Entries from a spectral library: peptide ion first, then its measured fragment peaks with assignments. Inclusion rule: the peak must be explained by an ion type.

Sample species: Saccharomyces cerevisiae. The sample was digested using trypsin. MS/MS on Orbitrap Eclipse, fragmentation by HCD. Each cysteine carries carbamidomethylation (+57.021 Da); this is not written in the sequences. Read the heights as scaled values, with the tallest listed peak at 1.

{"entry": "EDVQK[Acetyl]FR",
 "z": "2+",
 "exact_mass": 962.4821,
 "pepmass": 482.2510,
 "msms": {"101.071": [0.099, "imm. Q"], "102.055": [0.092, "a1"], "112.087": [0.056, "imm. R-NH3"], "120.081": [0.055, "imm. F"], "126.091": [0.751, "imm. K(ac)-NH3"], "143.119": [0.039, "imm. K(ac)"], "157.108": [0.064, "y1-H2O"], "158.092": [0.131, "y1-NH3"], "175.119": [0.552, "y1"], "187.108": [0.263, "internal-DV-CO"], "215.103": [0.067, "internal-DV"], "217.083": [0.136, "a2"], "227.067": [0.230, "b2-H2O"], "228.135": [0.074, "internal-VQ"], "245.077": [0.296, "b2"], "299.173": [0.051, "internal-QK[Acetyl]"], "305.162": [0.063, "y2-NH3"], "310.680": [0.057, "y4++"], "322.188": [0.466, "y2"], "326.135": [0.119, "b3-H2O"], "343.161": [0.036, "internal-DVQ"], "360.216": [0.029, "y5++"], "454.191": [0.035, "b4-H2O"], "475.265": [0.032, "y3-NH3"], "492.294": [0.942, "y3"], "602.341": [0.066, "y4-H2O"], "603.326": [0.533, "y4-NH3"], "620.352": [1.000, "y4"], "702.395": [0.073, "y5-NH3"], "719.421": [0.373, "y5"], "834.447": [0.139, "y6"]}}
How sure: 0.99

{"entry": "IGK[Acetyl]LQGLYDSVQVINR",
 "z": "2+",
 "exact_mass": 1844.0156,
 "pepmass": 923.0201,
 "msms": {"175.119": [0.350, "y1"], "289.163": [0.129, "y2"], "341.219": [1.000, "b3"], "402.247": [0.141, "y3"], "454.302": [0.144, "b4"], "815.474": [0.283, "y7"], "930.501": [0.311, "y8"], "1093.571": [0.691, "y9"], "1206.651": [0.172, "y10"], "1263.669": [0.878, "y11"], "1374.700": [0.258, "y12-NH3"], "1391.728": [0.545, "y12"], "1504.813": [0.376, "y13"]}}
How sure: 0.98

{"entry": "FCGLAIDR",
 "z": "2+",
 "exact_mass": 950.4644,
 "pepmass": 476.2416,
 "msms": {"120.081": [0.964, "imm. F"], "133.043": [0.067, "imm. C(cam)"], "158.093": [0.087, "y1-NH3"], "175.119": [0.508, "y1"], "242.151": [0.073, "internal-GLA"], "273.121": [0.058, "y2-NH3"], "280.113": [0.076, "a2"], "290.147": [0.047, "y2"], "294.180": [0.073, "y5++"], "308.107": [0.079, "b2"], "331.145": [0.096, "internal-CGL"], "365.129": [0.090, "b3"], "402.706": [0.041, "y7++"], "403.232": [0.071, "y3"], "474.268": [0.275, "y4"], "587.353": [0.112, "y5"], "644.374": [1.000, "y6"], "804.405": [0.332, "y7"]}}
How sure: 0.99

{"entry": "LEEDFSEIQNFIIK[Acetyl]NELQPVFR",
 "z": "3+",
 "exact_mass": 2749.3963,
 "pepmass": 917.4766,
 "msms": {"175.119": [0.150, "y1"], "197.128": [0.033, "internal-PV"], "199.181": [0.080, "internal-II-CO"], "215.139": [0.136, "a2"], "227.176": [0.048, "internal-II"], "242.150": [0.042, "internal-IQ"], "243.109": [0.055, "internal-QN"], "243.134": [0.214, "b2"], "244.093": [0.056, "internal-NE"], "259.092": [0.035, "internal-EE"], "284.198": [0.094, "internal-IK[Acetyl]"], "285.156": [0.094, "internal-K[Acetyl]N"], "322.188": [0.123, "y2"], "356.193": [0.035, "internal-IQN"], "357.177": [0.084, "internal-NEL"], "372.176": [0.048, "b3"], "375.203": [0.055, "internal-NFI"], "390.178": [0.068, "internal-QNF"], "398.240": [0.033, "internal-IK[Acetyl]N"], "414.199": [0.107, "internal-K[Acetyl]NE"], "479.178": [0.033, "internal-EDFS"], "487.205": [0.092, "b4"], "501.283": [0.089, "y4-NH3"], "503.264": [0.066, "internal-IQNF"], "518.309": [1.000, "y4"], "527.283": [0.112, "internal-IK[Acetyl]NE"], "606.278": [0.039, "a5"], "629.343": [0.044, "y5-NH3"], "634.271": [0.092, "b5"], "646.368": [0.305, "y5"], "703.295": [0.036, "b6-H2O"], "721.307": [0.077, "b6"], "759.452": [0.355, "y6"], "832.338": [0.084, "b7-H2O"], "850.346": [0.201, "b7"], "888.495": [0.232, "y7"], "945.421": [0.036, "b8-H2O"], "963.432": [0.077, "b8"], "984.527": [0.033, "y8-H2O"], "985.513": [0.086, "y8-NH3"], "1002.537": [0.675, "y8"], "1073.482": [0.051, "b9-H2O"], "1091.492": [0.090, "b9"], "1155.619": [0.091, "y9-NH3"], "1172.643": [0.501, "y9"], "1188.513": [0.053, "b10-NH3"], "1205.533": [0.116, "b10"], "1268.708": [0.088, "y10-NH3"], "1285.729": [0.538, "y10"], "1335.585": [0.061, "b11-NH3"], "1352.604": [0.179, "b11"], "1398.812": [0.144, "y11"], "1399.817": [0.144, "y11 isotope"], "1545.881": [0.048, "y12"]}}
How sure: 0.99